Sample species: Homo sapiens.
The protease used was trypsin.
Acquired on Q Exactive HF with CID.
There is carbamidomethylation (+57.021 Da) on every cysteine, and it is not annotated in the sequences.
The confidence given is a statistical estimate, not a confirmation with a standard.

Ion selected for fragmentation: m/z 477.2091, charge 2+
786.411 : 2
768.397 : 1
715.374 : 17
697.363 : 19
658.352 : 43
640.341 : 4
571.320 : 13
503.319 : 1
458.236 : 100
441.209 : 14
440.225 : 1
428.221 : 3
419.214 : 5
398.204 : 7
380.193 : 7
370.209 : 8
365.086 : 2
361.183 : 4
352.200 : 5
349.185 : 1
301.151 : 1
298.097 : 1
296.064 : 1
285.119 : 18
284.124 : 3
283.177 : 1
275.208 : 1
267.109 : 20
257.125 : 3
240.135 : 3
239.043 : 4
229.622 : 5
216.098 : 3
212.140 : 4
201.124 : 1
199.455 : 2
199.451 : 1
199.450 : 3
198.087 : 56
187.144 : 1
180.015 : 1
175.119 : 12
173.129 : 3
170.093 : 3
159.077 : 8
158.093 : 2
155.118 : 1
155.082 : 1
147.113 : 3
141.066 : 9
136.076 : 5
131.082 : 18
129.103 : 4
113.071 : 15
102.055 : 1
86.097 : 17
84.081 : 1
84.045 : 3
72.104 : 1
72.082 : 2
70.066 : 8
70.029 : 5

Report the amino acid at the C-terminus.
Arginine, written R.

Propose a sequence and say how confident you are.
1) S(+79.97)AGSIPGER (confidence 99%)

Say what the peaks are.
mz,ion
70.066,immonium P
84.045,immonium E-H2O
86.097,immonium L/I
102.055,immonium E
141.066,b2-H3PO4
155.082,int(PG)
158.093,y1-NH3
173.129,int(SI-CO)
175.119,y1
198.087,b3-H3PO4
201.124,int(SI)
216.098,int(AGS)
229.622,y4++
239.043,b2
284.124,int(PGE)
285.119,b4-H3PO4
296.064,b3
349.185,y7-H2O++
361.183,y3
365.086,b4-H2O
398.204,b5-H3PO4
428.221,precursor-H3PO4++
440.225,y4-H2O
441.209,y4-NH3
458.236,y4
571.320,y5
640.341,y6-H2O
658.352,y6
697.363,y7-H2O
715.374,y7
768.397,y8-H2O
786.411,y8

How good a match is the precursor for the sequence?
Theoretical m/z = 477.2080, thus error = +2.2 ppm.